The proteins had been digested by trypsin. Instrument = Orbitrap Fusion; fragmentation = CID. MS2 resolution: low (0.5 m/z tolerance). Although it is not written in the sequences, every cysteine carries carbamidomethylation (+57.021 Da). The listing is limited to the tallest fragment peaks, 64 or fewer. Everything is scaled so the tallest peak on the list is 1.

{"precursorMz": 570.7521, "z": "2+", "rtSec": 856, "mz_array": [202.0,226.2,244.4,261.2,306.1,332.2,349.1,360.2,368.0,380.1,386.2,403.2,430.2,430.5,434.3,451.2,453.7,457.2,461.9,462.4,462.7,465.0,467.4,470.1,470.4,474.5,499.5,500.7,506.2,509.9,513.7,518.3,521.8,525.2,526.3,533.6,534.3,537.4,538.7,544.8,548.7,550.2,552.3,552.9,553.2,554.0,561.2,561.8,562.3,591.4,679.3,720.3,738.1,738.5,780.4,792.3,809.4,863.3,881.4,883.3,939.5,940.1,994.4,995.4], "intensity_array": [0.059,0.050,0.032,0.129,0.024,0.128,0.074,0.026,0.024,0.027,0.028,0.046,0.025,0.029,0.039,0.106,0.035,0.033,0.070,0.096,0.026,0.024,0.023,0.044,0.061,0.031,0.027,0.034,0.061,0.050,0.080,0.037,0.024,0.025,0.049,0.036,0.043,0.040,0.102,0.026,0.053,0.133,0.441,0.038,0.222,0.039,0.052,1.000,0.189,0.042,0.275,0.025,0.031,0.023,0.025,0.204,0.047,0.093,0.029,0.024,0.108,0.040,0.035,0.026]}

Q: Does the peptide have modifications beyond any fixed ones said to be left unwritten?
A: The answer is yes: oxidation on M3 and oxidation on M6.

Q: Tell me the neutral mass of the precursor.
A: 1139.490 Da, from (m/z − 1.00728) × 2.

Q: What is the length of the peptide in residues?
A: Its length is 10 residues.

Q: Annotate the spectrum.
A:
m/z 561.8: precursor-18(2+)
m/z 679.3: y6
m/z 792.3: y7
m/z 550.2: y5
m/z 261.2: y2
m/z 332.2: y3
m/z 939.5: y8
m/z 462.4: b4
m/z 863.3: b8-17
m/z 513.7: y9(2+)
m/z 349.1: b3
m/z 202.0: b2
m/z 809.4: b7
m/z 403.2: y4
m/z 591.4: b5
m/z 994.4: b9
m/z 386.2: y4-17
m/z 995.4: b9 13C
m/z 720.3: b6-18

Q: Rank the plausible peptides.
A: NSM(ox)IEM(ox)AANK, probability 0.99

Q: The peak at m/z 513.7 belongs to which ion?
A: m/z 513.7 = y9(2+); the last 9 residues (SMIEMAANK), charge 2+.